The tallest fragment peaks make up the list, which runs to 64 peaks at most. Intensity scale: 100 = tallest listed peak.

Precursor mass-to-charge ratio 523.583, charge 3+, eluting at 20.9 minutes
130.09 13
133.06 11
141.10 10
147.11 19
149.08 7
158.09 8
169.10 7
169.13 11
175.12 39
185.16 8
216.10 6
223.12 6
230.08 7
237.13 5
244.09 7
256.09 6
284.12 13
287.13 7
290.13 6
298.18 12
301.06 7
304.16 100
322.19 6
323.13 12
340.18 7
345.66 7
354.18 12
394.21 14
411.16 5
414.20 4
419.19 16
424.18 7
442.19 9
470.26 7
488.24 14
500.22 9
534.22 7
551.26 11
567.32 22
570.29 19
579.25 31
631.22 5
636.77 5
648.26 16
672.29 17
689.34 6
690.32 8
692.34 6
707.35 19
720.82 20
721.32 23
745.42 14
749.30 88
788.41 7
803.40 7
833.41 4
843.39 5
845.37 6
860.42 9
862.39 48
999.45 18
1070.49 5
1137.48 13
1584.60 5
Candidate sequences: {"KPADSAHITNDDER": "99%"}
Elemental formula: C63H101N21O26; Calculated mass: 1567.7227 Da; Backbone bonds with an ion: 12 of 13; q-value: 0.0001; Source protein: Structural maintenance of chromosomes flexible hinge domain-containing protein 1 (Smchd1, Q6P5D8); Location: 291-304; Observed mass: 1567.727 Da
Peak assignments: int(PA-CO) = 141.10, y1-NH3 = 158.09, int(PA) = 169.10, y1 = 175.12, int(TN) = 216.10, int(ND) = 230.08, int(PAD) = 284.12, y2-NH3 = 287.13, y2 = 304.16, int(AHI) = 322.19, b7-NH3++ = 345.66, b7++ = 354.18, b4-H2O = 394.21, int(DSAH) = 411.16, y3 = 419.19, int(PADSA) = 442.19, y8++ = 500.22, y4 = 534.22, b6 = 570.29, int(PADSAH) = 579.25, y11++ = 636.77, y5 = 648.26, y12++ = 672.29, b7-H2O = 689.34, b7-NH3 = 690.32, b7 = 707.35, y13++ = 720.82, y13++ iso1 = 721.32, y6 = 749.30, b8-NH3 = 803.40, y7-NH3 = 845.37, y7 = 862.39, y8 = 999.45, y9 = 1070.49

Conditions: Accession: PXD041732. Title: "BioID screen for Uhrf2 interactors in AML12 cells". This sample is of Mus musculus origin. Recorded for this sample: strain: AML12; material: hepatocyte cell line cells; genotype: doxycycline-inducible Uhrf2-BioID; treatment: doxycycline + MG-132; dose: doxycycline 10 ug/ml, MG-132 5 uM; medium: DMEM, 10% FBS, 1% penicillin/streptomycin, 50 uM biotin; extract: streptavidin pull-down of biotinylated proteins. Enzyme: trypsin. These spectra were measured on Q Exactive HF.